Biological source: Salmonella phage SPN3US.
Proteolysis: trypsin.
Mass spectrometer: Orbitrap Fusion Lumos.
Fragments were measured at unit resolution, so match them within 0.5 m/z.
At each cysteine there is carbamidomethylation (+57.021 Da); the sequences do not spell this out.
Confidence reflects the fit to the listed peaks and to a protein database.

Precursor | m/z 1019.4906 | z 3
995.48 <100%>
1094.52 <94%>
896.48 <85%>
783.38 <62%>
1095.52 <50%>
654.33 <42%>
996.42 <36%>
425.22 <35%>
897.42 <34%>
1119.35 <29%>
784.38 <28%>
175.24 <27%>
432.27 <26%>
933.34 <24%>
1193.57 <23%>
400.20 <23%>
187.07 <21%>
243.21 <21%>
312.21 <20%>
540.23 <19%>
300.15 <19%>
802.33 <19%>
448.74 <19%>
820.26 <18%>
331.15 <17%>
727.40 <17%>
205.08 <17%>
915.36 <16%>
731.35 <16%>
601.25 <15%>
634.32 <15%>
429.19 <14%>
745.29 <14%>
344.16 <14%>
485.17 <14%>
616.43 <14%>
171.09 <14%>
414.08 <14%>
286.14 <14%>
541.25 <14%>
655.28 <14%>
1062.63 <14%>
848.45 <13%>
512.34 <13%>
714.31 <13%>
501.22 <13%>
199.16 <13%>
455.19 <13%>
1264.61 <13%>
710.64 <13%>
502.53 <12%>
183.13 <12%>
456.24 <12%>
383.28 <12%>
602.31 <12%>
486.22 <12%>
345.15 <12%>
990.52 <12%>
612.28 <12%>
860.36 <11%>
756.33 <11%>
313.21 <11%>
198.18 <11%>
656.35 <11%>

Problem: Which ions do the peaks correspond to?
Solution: 312.21 (y2 +HR), 425.22 (y3 +L), 540.23 (y4 +D), 654.33 (y5 +N), 783.38 (y6 +E), 896.48 (y7 +L), 448.74 (y7^2+), 995.48 (y8 +V), 1094.52 (y9 +V), 1193.57 (y10 +V), 1264.61 (y11 +A), 848.45 (y16^2+), 1062.63 (y20^2+), 205.08 (b2 +M[Oxidation]G), 634.32 (b7), 820.26 (b9 +DA), 933.34 (b10 +L), 990.52 (b11 +G), 187.07 (b2-18), 501.22 (b6-18), 915.36 (b10-18), 1119.35 (b12 or y21^2+), 655.28 (y5 M+1), 784.38 (y6 M+1), 897.42 (y7 M+1), 996.42 (y8 M+1), 1095.52 (y9 M+1)

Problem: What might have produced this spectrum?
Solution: M[Oxidation]GGGSLDDALGELETGSADAVVVLENDLHR
P(correct): 0.98

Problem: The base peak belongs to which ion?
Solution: m/z 995.48 is identified as y8, representing the last 8 residues (VLENDLHR), charge 1+.

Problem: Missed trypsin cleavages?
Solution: There are none.